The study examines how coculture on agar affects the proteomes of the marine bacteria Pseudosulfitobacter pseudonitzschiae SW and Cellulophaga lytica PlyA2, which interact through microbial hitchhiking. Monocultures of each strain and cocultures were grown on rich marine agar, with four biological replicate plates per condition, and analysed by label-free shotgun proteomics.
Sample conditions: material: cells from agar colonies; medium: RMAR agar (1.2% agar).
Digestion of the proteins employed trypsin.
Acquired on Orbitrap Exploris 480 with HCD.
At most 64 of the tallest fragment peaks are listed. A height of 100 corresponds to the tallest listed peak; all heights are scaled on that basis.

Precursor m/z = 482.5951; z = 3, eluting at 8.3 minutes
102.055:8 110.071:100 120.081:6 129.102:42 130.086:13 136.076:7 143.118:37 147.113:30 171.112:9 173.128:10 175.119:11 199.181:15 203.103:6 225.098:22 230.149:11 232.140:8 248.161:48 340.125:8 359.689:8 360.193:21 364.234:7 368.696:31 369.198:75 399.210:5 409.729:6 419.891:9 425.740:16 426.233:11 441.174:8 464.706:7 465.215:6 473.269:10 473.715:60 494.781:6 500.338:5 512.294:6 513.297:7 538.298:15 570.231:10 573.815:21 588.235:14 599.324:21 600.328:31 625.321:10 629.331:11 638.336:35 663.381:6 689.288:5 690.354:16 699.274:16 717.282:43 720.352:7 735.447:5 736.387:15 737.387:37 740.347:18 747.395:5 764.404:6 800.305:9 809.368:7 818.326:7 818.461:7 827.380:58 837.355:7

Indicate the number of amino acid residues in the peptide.
15 residues.

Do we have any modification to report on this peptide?
No, there is none to report.

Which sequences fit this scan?
GIEASAVKGTGKDGR
ID confidence: very high

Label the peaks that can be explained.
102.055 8 E immonium
110.071 100 n/a
120.081 6 n/a
129.102 42 n/a
130.086 13 n/a
136.076 7 n/a
143.118 37 a(2)
147.113 30 n/a
171.112 9 b(2)
173.128 10 n/a
175.119 11 y(1)
199.181 15 n/a
203.103 6 n/a
225.098 22 n/a
230.149 11 n/a
232.140 8 y(2)
248.161 48 n/a
340.125 8 n/a
359.689 8 n/a
360.193 21 n/a
364.234 7 n/a
368.696 31 n/a
369.198 75 n/a
399.210 5 n/a
409.729 6 y(8)^2
419.891 9 n/a
425.740 16 n/a
426.233 11 n/a
441.174 8 n/a
464.706 7 n/a
465.215 6 n/a
473.269 10 n/a
473.715 60 n/a
494.781 6 y(10)^2
500.338 5 n/a
512.294 6 n/a
513.297 7 n/a
538.298 15 y(11)^2
570.231 10 n/a
573.815 21 y(12)^2
588.235 14 n/a
599.324 21 n/a
600.328 31 n/a
625.321 10 n/a
629.331 11 y(13)-18^2
638.336 35 y(13)^2
663.381 6 n/a
689.288 5 n/a
690.354 16 y(7)
699.274 16 n/a
717.282 43 n/a
720.352 7 n/a
735.447 5 n/a
736.387 15 n/a
737.387 37 n/a
740.347 18 n/a
747.395 5 n/a
764.404 6 n/a
800.305 9 n/a
809.368 7 n/a
818.326 7 n/a
818.461 7 n/a
827.380 58 n/a
837.355 7 n/a
Apparently also in the isolation window: HSDTFETK, charge 2, m/z 482.72; its peaks: y(1) 147.113, b(2) 225.098, y(2) 248.161, b(3) 340.125, b(4) 441.174, y(5) 625.321, b(6) 717.282, y(6) 740.347, y(7) 827.380